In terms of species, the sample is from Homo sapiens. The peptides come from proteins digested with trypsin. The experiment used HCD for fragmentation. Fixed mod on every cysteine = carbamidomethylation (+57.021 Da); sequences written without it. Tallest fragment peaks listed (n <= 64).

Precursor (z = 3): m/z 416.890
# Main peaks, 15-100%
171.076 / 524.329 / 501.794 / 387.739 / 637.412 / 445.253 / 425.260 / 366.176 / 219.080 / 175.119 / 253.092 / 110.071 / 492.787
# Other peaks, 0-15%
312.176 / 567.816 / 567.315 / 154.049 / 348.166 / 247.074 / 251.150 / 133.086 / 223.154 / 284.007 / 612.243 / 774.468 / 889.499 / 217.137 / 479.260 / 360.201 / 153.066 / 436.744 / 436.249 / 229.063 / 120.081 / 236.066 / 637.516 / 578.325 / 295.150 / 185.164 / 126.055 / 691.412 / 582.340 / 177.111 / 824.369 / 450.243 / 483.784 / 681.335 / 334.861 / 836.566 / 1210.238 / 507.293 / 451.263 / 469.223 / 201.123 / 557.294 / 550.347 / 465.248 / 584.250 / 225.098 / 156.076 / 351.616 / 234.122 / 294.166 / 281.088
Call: N[Deamidated]MIDHIVLHR 99%
Mods: deamidation on N1 | Molecular formula: C54H89N17O15S | Monoisotopic mass: 1247.6445 Da | Share of listed intensity explained: 71% | Bond coverage: 9 of 9 | Source protein: Zinc finger protein 462 (ZNF462, Q96JM2) | Residues: 2268-2277 | Taxon: Homo sapiens | Stretches of unproven order: none
Identified fragments: 110.07 is imm(H), 175.12 is y(1), 219.08 is a(2), 223.15 is internal HI-28, 225.10 is internal DH-28, 229.06 is b(2)-18, 247.07 is b(2), 251.15 is internal HI, 253.09 is internal DH, 294.17 is y(2)-18, 295.15 is y(2)-17, 312.18 is y(2), 366.18 is internal IDH, 387.74 is y(6)^2+, 425.26 is y(3), 436.25 is y(7)-18^2+, 445.25 is y(7)^2+, 479.26 is internal IDHI, 492.79 is y(8)-18^2+, 501.79 is y(8)^2+, 524.33 is y(4), 567.32 is y(9)^2+, 567.82 is y(9)^2+ isotope, 584.25 is a(5), 612.24 is b(5), 637.41 is y(5), 774.47 is y(6), 889.50 is y(7)